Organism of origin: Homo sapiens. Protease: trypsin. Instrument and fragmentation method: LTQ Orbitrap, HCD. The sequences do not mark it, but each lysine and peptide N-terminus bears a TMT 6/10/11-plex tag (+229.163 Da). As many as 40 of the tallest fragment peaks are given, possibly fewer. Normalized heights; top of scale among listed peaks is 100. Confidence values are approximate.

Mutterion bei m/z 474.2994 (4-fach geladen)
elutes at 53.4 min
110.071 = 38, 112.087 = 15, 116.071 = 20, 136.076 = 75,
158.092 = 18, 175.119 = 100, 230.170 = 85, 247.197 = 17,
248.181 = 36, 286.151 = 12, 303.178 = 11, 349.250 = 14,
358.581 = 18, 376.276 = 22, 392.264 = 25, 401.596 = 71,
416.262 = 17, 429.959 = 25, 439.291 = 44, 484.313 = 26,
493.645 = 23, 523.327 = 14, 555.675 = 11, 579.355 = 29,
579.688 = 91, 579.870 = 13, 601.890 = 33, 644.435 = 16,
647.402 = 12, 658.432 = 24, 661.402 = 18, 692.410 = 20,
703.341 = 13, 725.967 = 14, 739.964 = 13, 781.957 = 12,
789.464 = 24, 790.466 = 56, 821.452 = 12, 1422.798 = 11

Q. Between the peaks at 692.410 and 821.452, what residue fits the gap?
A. Observed difference: 129.042. Matching residue: glutamate (E). Residue mass: 129.043.

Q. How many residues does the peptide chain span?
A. 9 residues long.

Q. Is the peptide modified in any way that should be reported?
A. No.

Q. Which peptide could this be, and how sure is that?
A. KKEELYLQR
How sure: firm, 99%

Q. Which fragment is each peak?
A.
175.119  y1
303.178  y2
416.262  y3
692.410  y5
821.452  y6
358.581  b3+++
601.890  b4++
401.596  b4+++
658.432  b5++
439.291  b5+++
739.964  b6++
493.645  b6+++
158.092  y1-NH3
286.151  y2-NH3
112.087  imm. R-NH3
136.076  imm. Y
230.170  whole tag

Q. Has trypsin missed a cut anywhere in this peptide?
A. Missed cleavages: 2; C-terminal to K1 and K2.

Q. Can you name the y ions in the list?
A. y1, y2, y3, y5 and y6.

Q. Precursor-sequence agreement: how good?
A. The error is +1.5 ppm relative to the theoretical m/z of 474.2987.

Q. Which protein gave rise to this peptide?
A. Structural maintenance of chromosomes protein 4 (SMC4, Q9NTJ3), residues 1098 to 1106.